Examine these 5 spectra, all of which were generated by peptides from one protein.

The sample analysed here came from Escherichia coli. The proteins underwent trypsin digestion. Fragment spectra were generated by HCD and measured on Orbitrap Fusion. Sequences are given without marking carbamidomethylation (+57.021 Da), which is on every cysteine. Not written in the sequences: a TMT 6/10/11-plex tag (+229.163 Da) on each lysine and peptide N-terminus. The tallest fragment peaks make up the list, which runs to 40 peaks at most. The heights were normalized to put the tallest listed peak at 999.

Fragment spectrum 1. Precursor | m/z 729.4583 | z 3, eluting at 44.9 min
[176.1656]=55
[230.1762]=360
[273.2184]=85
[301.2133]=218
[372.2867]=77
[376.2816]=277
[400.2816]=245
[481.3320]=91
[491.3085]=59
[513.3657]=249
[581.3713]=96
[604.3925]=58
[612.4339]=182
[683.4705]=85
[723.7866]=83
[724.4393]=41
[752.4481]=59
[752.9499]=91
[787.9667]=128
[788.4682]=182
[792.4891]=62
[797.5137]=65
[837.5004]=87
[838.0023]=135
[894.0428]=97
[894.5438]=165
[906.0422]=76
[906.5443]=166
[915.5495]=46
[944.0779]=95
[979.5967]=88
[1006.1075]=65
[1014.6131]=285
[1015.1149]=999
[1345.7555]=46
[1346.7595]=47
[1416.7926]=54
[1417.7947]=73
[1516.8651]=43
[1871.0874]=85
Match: AVLVAGGVEAEKLDK
Est. probability: 99%
Interpreted peaks: 273.2184 a1, 301.2133 b1, 372.2867 a2, 376.2816 y1, 400.2816 b2, 481.3320 y4(2+), 491.3085 y2, 513.3657 b3, 581.3713 y6(2+), 604.3925 y3, 612.4339 b4, 683.4705 b5, 723.7866 p-17(3+), 752.4481 y10(2+), 752.9499 y10(2+) M+1, 787.9667 y11(2+), 788.4682 y11(2+) M+1, 797.5137 b7, 837.5004 y12(2+), 838.0023 y12(2+) M+1, 894.0428 y13(2+), 894.5438 y13(2+) M+1, 906.0422 b14(2+)

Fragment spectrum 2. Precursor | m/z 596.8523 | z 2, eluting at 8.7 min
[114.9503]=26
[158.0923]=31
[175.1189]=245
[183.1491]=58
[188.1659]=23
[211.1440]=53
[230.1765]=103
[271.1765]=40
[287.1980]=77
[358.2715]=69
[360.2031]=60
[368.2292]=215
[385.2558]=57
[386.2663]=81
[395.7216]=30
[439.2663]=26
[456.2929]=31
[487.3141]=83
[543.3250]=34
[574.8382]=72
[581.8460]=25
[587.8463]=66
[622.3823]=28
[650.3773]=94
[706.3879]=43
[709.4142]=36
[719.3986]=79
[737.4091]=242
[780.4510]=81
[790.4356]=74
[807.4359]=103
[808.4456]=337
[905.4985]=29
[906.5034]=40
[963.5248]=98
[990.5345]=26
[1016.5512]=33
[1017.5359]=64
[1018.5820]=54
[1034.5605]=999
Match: GVTYSAPLR
Est. probability: 99%
Interpreted peaks: 158.0923 y1-17, 175.1189 y1, 183.1491 PL-28 internal, 211.1440 PL internal, 271.1765 y2-17, 358.2715 a2, 368.2292 y3-17, 385.2558 y3, 386.2663 b2, 439.2663 y4-17, 456.2929 y4, 487.3141 b3, 543.3250 y5, 587.8463 p-18(2+), 622.3823 a4, 650.3773 b4, 706.3879 y6, 709.4142 a5, 719.3986 b5-18, 737.4091 b5, 780.4510 a6, 790.4356 b6-18, 807.4359 y7, 808.4456 b6, 905.4985 b7, 906.5034 y8, 1018.5820 b8

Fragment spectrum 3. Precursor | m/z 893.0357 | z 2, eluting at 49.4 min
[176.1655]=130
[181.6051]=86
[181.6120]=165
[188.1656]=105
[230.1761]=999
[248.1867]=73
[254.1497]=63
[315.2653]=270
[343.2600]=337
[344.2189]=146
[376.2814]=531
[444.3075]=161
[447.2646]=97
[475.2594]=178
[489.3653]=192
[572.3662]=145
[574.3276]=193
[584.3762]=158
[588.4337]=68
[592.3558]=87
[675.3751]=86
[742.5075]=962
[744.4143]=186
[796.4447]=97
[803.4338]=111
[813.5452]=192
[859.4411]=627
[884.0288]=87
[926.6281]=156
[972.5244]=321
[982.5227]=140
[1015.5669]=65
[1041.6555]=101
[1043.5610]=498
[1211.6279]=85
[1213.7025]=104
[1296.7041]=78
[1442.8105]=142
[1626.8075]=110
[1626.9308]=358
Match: ITQGDDLAPGVLK
Est. probability: 99%
Interpreted peaks: 254.1497 PGV internal, 315.2653 a1, 343.2600 b1, 376.2814 y1, 444.3075 b2, 489.3653 y2, 572.3662 b3, 588.4337 y3, 742.5075 y5, 744.4143 b5, 813.5452 y6, 859.4411 b6, 884.0288 p-18(2+), 926.6281 y7, 972.5244 b7, 1015.5669 a8, 1041.6555 y8, 1043.5610 b8, 1213.7025 y10, 1296.7041 b11, 1442.8105 y12

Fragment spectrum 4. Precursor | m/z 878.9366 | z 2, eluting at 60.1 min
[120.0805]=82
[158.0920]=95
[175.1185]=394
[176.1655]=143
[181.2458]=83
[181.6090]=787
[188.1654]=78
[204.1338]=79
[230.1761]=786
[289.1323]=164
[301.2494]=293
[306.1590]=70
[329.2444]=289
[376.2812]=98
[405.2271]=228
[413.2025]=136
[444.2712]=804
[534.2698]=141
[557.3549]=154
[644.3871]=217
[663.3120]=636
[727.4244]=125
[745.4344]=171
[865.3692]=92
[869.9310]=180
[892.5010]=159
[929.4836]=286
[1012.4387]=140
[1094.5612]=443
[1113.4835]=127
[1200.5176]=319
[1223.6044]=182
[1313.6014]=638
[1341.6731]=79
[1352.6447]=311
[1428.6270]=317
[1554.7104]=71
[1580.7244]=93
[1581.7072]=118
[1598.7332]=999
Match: VDLSTFSDEEVMR
Est. probability: 99%
Interpreted peaks: 120.0805 immonium F, 158.0920 y1-17, 175.1185 y1, 289.1323 y2-17, 306.1590 y2, 329.2444 b1, 405.2271 y3, 444.2712 b2, 534.2698 y4, 557.3549 b3, 644.3871 b4, 663.3120 y5, 727.4244 b5-18, 745.4344 b5, 865.3692 y7, 869.9310 p-18(2+), 892.5010 b6, 1012.4387 y8, 1094.5612 b8, 1113.4835 y9, 1200.5176 y10, 1223.6044 b9, 1313.6014 y11, 1352.6447 b10, 1428.6270 y12

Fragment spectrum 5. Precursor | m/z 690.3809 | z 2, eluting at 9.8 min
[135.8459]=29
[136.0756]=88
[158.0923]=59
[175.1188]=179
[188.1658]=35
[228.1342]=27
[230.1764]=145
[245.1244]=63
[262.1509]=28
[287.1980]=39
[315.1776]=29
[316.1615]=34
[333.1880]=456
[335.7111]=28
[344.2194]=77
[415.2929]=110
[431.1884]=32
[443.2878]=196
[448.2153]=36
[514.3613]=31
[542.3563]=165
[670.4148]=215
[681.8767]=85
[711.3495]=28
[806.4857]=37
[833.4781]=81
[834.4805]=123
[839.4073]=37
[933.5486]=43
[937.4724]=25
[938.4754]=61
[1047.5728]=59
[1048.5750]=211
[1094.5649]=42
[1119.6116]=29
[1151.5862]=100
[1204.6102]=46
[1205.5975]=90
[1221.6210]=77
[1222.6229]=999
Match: GGVVQYVDASR
Est. probability: 99%
Interpreted peaks: 136.0756 immonium Y, 158.0923 y1-17, 175.1188 y1, 228.1342 VQ internal, 245.1244 y2-17, 262.1509 y2, 287.1980 b1, 315.1776 y3-18, 316.1615 y3-17, 333.1880 y3, 344.2194 b2, 415.2929 a3, 431.1884 y4-17, 443.2878 b3, 448.2153 y4, 514.3613 a4, 542.3563 b4, 670.4148 b5, 681.8767 p-17(2+), 833.4781 b6, 937.4724 y8, 1047.5728 b8

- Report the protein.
  DNA-directed RNA polymerase subunit beta (rpoB, P0A8V4).

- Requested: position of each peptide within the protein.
  GVTYSAPLR (89-97), GGVVQYVDASR (721-731), AVLVAGGVEAEKLDK (977-991), ITQGDDLAPGVLK (1036-1048), VDLSTFSDEEVMR (1159-1171).

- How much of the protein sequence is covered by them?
  They cover 5% of the protein, 61 of its 1342 residues.